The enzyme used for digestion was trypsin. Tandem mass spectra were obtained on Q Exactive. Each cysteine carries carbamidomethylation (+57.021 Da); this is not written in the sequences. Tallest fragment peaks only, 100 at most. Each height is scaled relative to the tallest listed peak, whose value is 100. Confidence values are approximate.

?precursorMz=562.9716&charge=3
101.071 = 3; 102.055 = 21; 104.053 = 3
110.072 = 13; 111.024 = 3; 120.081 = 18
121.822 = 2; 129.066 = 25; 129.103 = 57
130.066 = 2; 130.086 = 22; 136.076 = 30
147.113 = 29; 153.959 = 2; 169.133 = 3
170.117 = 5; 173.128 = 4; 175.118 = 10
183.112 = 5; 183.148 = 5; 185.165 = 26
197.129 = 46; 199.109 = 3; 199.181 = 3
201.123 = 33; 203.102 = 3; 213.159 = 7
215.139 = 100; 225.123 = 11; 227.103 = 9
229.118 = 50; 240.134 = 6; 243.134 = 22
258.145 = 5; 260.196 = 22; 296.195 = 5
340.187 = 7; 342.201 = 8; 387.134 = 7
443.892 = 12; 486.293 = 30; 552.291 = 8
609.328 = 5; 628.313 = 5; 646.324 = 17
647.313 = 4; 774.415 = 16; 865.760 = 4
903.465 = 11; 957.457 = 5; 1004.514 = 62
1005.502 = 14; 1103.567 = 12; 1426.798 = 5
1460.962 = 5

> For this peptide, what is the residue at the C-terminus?
K, that is, lysine.

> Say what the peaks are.
y1 +K = 147.113; y2 +I = 260.196; y4 +PE = 486.293; y5 +C = 646.324; y6 +K = 774.415; y7 +E = 903.465; y8 +T = 1004.514; y9 +V = 1103.567; y9²⁺ = 552.291; b2 +EI = 243.134; b3 +V = 342.201; y1-H2O = 129.103; y1-NH3 = 130.086; y5-H2O = 628.313; b2-H2O = 225.123; a1 = 102.055; a2 = 215.139; internal VT-CO = 173.128; internal VT-H2O = 183.112; internal IV-CO = 185.165; internal PE-CO = 199.109; internal VT = 201.123; internal IV = 213.159; internal PE = 227.103; internal VE = 229.118; internal EK-H2O = 240.134; internal EK = 258.145; internal PEI = 340.187; internal CPE = 387.134

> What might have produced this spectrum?
1) EIVEIVTEKCPEIK, 99%